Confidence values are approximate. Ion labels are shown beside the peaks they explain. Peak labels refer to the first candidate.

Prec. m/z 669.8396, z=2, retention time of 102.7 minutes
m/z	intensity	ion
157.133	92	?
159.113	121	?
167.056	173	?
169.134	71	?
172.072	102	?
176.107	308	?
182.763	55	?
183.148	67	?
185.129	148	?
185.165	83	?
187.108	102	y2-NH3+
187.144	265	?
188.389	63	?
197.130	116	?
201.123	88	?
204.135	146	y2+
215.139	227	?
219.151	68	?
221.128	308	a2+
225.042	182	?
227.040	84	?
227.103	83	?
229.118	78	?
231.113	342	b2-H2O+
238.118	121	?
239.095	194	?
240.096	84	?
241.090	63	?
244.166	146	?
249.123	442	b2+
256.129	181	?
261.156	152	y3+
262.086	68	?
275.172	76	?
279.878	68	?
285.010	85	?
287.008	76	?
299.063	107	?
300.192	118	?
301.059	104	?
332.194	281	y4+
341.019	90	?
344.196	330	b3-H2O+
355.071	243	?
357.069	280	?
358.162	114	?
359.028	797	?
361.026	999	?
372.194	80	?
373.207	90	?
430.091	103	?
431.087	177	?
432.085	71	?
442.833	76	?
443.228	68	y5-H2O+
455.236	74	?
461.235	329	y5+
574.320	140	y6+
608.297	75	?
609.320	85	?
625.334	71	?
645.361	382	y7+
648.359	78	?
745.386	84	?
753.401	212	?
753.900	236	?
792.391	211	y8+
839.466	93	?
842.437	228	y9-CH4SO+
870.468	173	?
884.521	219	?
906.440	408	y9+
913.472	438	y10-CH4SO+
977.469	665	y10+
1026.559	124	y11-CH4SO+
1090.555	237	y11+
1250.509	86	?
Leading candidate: FTIANM[Oxidation]AIEAGGK (99%)
Modifications: oxidation on M6
Theoretical neutral mass: 1337.6649 Da
Share of listed intensity explained: 38%
Backbone bonds with an ion: 10 of 12
Taxon: Aquifex aeolicus

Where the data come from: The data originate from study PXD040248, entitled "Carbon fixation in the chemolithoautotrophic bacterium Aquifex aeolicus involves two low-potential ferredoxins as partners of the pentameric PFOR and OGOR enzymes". The sample was sourced from Aquifex aeolicus. Conditions of this sample: strain: VF5; material: cells; medium: SME mineral medium with H2/CO2 and thiosulfate; time: late exponential phase; extract: soluble fraction. Proteolytic enzyme: trypsin. Peptides were fragmented with HCD and the spectra were recorded on Q Exactive.